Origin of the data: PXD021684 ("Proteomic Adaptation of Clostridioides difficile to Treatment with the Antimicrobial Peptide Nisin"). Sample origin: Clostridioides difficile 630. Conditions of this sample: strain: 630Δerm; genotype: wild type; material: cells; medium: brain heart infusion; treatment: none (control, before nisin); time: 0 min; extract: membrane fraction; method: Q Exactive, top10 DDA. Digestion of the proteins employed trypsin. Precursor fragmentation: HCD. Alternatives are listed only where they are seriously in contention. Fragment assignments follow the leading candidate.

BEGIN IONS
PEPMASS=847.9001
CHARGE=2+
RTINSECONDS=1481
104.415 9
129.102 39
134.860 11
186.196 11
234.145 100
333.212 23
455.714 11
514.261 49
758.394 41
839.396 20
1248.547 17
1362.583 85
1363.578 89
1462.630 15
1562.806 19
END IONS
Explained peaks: y2 +SK at 234.145; y3 +V at 333.212; b4 at 514.261; b12 at 1362.583; y1-H2O at 129.102; b12 isotope at 1363.578
Best candidate: IREDMLTGESDDVSK
Assignment confidence: probable
Calculated mass: 1693.7829 Da
Matched intensity: 71%
Source protein: P-type Ca(2+) transporter (CD630_16370, Q186J2)
Residues: 167-181
Taxon: Clostridioides difficile
Measured neutral mass: 1693.786 Da